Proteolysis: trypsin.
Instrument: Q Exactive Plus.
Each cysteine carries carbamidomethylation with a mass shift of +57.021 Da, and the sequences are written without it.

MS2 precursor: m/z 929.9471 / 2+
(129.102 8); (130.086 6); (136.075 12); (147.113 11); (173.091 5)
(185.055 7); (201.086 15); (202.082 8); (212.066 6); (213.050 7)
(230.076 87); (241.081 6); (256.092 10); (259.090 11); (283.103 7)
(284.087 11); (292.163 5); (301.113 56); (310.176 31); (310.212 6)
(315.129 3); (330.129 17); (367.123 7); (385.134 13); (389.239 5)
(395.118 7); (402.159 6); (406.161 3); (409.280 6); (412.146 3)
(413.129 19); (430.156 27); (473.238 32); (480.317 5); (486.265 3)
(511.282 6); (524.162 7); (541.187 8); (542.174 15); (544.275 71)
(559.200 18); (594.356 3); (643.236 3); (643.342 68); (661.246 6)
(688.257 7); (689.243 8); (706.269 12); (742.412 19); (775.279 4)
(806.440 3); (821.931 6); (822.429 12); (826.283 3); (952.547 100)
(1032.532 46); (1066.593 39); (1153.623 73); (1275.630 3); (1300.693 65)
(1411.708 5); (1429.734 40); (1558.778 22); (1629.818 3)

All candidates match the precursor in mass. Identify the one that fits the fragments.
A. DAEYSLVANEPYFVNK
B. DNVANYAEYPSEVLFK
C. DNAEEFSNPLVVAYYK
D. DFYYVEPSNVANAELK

It's C: DNAEEFSNPLVVAYYK. Matching the b and y ions to the spectrum gives 1 for A, 3 for B, 18 for C and 2 for D.

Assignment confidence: very high
Annotation: 129.102 y1-H2O | 130.086 y1-NH3 | 136.075 imm(Y) | 147.113 y1 | 173.091 int. AE-CO | 201.086 int. AE | 202.082 a2 | 212.066 b2-H2O | 213.050 b2-NH3 | 230.076 b2 | 241.081 int. EE-H2O | 259.090 int. EE | 283.103 b3-H2O | 284.087 b3-NH3 | 292.163 y2-H2O | 301.113 b3 | 310.176 y2 | 310.212 int. PLV | 315.129 int. NAE | 330.129 int. AEE | 402.159 a4 | 406.161 int. EEF | 409.280 int. PLVV | 412.146 b4-H2O | 413.129 b4-NH3 | 430.156 b4 | 473.238 y3 | 480.317 int. PLVVA | 541.187 b5-H2O | 542.174 b5-NH3 | 544.275 y4 | 559.200 b5 | 643.342 y5 | 688.257 b6-H2O | 689.243 b6-NH3 | 706.269 b6 | 742.412 y6 | 775.279 b7-H2O | 952.547 y8 | 1066.593 y9 | 1153.623 y10 | 1300.693 y11 | 1411.708 y12-H2O | 1429.734 y12 | 1558.778 y13 | 1629.818 y14